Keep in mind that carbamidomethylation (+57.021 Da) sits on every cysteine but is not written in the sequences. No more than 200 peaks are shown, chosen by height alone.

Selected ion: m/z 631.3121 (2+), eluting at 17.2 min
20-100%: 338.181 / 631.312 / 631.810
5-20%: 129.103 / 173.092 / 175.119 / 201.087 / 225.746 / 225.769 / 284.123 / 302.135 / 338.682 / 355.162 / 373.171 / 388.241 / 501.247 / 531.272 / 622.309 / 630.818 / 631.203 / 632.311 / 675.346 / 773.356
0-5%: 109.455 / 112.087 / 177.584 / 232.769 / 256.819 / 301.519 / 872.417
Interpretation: AETAVDSAEGRR
Certainty: very high, 99%
Modifications: none
Molecular formula: C49H84N18O21
Theoretical neutral mass: 1260.6058 Da
Precursor mass error: +3.0 ppm
Explained intensity: 83%
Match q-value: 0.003
Order not shown by the fragments: A1-E2, V5-D6, S7-E9, G10-R11
Annotated peaks: 112.087 Imm-R-NH3 | 173.092 a2 | 175.119 y1 | 201.087 b2 | 284.123 b3-H2O | 302.135 b3 | 338.181 y6(2+) | 338.682 y6(2+) iso1 | 355.162 b4-H2O | 373.171 b4 | 388.241 y3 | 531.272 y10(2+) | 622.309 parent-H2O(2+) | 631.312 parent(2+) | 631.810 parent(2+) iso1 | 632.311 parent(2+) iso2 | 675.346 y6 | 773.356 y7-NH3 | 872.417 y8-NH3

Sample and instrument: Sample: Streptomyces peucetius subsp. caesius. The proteins had been digested by trypsin. Tandem mass spectra were obtained on Q Exactive HF by means of HCD fragmentation.